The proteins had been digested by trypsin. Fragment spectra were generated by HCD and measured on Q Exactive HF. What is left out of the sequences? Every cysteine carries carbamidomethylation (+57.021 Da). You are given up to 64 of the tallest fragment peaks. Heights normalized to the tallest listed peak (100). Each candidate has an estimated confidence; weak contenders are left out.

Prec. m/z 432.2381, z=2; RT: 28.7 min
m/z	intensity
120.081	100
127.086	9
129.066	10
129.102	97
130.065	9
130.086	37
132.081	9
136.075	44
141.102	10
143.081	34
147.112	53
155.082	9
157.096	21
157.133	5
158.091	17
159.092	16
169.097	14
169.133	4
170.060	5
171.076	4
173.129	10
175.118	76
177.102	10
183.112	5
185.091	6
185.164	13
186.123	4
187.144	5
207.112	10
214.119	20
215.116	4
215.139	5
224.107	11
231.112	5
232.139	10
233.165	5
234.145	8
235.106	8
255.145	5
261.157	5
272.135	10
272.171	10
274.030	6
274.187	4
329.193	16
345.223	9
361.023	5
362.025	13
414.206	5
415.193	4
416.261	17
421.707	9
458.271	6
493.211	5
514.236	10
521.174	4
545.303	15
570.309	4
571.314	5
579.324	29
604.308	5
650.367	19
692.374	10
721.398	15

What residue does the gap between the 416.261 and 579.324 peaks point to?
A residue mass of 163.063, that of tyrosine (Y), matches the observed gap of 163.063.

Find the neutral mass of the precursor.
862.462 Da, which is the difference m/z − 1.00728 multiplied by 2.

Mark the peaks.
175.118 is y1 +R; 232.139 is y2 +G; 345.223 is y3 +L; 416.261 is y4 +A; 579.324 is y5 +Y; 650.367 is y6 +A; 721.398 is y7 +A; 143.081 is b2 +AA; 214.119 is b3 +A; 158.091 is y1-NH3; 215.116 is y2-NH3; 186.123 is a3; 136.075 is Y immonium

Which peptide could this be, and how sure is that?
AAAAYALGR
Chance of being right: 99%

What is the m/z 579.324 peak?
The ion y5 accounts for m/z 579.324: the last 5 residues (YALGR), charge 1+.

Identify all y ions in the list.
y1, y2, y3, y4, y5, y6 and y7.

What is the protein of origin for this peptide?
Cullin-associated NEDD8-dissociated protein 2 (Cand2, Q6ZQ73), residues 878 to 886.

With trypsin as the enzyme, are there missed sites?
None present.